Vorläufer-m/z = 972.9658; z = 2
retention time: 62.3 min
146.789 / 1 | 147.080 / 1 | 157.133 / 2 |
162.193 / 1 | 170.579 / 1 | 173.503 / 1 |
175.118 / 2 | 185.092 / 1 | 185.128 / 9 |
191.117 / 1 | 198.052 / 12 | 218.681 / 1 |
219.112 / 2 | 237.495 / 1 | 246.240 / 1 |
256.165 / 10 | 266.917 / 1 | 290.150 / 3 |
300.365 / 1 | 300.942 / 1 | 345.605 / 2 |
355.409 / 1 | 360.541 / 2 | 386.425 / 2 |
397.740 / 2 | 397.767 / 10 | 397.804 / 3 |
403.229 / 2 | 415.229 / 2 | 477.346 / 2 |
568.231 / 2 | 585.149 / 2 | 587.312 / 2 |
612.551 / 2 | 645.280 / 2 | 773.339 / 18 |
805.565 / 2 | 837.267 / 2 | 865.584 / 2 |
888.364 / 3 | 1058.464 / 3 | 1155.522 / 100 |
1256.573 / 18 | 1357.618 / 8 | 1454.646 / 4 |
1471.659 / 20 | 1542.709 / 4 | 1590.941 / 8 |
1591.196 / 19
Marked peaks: {"175.118": "y1 +R", "645.280": "y4 +YC[Carbamidomethyl]F", "773.339": "y5 +Q", "888.364": "y6 +D", "1058.464": "y8 +GL", "1155.522": "y9 +P", "1256.573": "y10 +T", "1357.618": "y11 +T", "1471.659": "y12 +N", "1542.709": "y13 +A", "185.128": "b2 +LA", "256.165": "b3 +A", "403.229": "b4 +F", "1454.646": "y12-NH3", "157.133": "a2", "191.117": "int(AF-CO)", "219.112": "int(AF)", "290.150": "int(AAF)"}
Proposed sequence: LAAFANTTPGLDQYC[Carbamidomethyl]FR - very strong
Formula: C87H129N23O26S; Calculated mass: 1943.9200 Da; Mass error: -1.5 ppm; Intensity explained: 70%; Bond coverage: 12 of 16; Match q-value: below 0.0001; Protein match: T-complex protein 1 subunit delta (G4VHD9); Location: 433-449; Order not shown by the fragments: L1-A2, G10-L11, Y14-F16

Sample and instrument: The sample was prepared from Schistosoma mansoni. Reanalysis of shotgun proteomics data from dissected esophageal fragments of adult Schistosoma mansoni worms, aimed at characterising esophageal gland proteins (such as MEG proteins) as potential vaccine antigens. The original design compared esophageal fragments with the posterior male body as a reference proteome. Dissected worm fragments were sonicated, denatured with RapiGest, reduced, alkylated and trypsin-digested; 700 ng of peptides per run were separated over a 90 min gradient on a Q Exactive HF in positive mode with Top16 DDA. Sample conditions: material: esophageal fragment of adult worm; time: adult, 45 days after mouse infection. Enzyme used for proteolysis: trypsin. Instrument for these spectra: Q Exactive HF.